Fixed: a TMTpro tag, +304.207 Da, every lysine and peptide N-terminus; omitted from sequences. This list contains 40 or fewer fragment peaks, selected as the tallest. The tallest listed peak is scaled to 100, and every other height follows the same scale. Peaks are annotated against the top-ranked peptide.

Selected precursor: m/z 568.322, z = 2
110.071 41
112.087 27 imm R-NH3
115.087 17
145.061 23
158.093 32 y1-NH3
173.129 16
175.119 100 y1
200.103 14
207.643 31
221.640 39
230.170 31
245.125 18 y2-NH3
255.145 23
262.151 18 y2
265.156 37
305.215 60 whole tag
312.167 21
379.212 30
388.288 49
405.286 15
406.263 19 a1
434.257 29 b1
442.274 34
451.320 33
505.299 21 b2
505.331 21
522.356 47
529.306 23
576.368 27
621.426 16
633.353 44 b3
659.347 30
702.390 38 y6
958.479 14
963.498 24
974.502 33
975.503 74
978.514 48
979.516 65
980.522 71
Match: EAQLQSR
How sure: almost certain, 98%
PTMs: only the fixed ones; Matched intensity: 30%; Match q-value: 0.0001; Source protein: Large ribosomal subunit protein mL55 (MRPL55, Q7Z7F7); Taxon: Homo sapiens; Precursor neutral mass: 1134.629 Da; Order taken from the database: L4-Q5

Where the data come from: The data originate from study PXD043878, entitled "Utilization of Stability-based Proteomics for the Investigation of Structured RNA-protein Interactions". The sample originates from Homo sapiens. Conditions of this sample: strain: LNCaP; material: nuclear lysate. The enzyme used for digestion was trypsin. Fragmentation was carried out by HCD, with Orbitrap Exploris 480 as the instrument.